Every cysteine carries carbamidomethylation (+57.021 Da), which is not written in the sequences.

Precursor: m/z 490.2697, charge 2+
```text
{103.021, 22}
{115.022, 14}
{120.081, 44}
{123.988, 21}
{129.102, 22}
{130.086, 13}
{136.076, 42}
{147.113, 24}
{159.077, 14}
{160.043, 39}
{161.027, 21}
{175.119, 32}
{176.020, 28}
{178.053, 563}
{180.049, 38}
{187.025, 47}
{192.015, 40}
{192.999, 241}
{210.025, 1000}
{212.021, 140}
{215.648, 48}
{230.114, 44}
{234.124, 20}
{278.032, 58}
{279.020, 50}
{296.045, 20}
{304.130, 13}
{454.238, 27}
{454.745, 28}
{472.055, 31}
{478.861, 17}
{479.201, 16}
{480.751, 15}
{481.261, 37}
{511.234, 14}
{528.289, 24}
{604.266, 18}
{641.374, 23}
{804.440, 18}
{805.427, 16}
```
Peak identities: immonium Y (136.076), b2 (159.077), y1 (175.119), b3-H2O (304.130), y7++ (454.745), p-H2O++ (481.261), y4-NH3 (528.289), y5-NH3 (641.374), y6-NH3 (804.440), b7 (805.427)
Top candidate: ASYLDRVR
Confidence: 0.60
Measured neutral mass: 978.525 Da

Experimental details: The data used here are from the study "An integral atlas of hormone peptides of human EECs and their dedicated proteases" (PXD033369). Sample source (organism): Homo sapiens. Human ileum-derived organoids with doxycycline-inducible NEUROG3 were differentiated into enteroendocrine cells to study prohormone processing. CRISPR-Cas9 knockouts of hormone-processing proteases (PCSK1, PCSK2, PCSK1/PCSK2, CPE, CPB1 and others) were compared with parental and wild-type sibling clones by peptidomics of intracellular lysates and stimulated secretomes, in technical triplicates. Experimental condition: genotype: wild type. The protease here was trypsin. Instrument: Orbitrap Exploris 480.